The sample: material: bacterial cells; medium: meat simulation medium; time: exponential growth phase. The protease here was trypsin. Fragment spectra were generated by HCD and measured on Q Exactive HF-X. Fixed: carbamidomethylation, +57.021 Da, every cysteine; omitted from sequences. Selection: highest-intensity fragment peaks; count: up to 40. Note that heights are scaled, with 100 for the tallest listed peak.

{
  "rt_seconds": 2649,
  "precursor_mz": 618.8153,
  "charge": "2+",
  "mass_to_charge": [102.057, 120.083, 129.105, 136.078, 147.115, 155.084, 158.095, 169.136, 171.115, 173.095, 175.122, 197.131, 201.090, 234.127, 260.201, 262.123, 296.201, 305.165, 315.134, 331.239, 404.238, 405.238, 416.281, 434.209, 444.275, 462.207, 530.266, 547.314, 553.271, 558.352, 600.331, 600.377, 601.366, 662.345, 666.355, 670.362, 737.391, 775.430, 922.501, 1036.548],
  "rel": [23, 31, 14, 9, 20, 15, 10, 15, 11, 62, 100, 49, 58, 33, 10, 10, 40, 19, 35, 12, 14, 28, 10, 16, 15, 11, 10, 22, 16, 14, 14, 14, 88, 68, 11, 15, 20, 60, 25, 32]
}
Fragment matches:
662.345  y6
173.095  a2
775.430  y7
201.090  b2
315.134  b3
234.127  internal NF-CO
1036.548  y9
120.083  immonium F
922.501  y8
102.057  immonium E
547.314  y5
147.115  y1
434.209  a4
129.105  y1-H2O
331.239  y3
462.207  b4
260.201  y2
262.123  internal NF
Peptide call: AENFIDSEALK
P(correct): 99%
Lower-ranked matches: -
PTMs: none | Precursor error: +10.2 ppm | Bonds covered: 8 of 10 | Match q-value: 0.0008 | Precursor neutral mass: 1235.616 Da | Order not shown by the fragments: A1-E2, S7-E8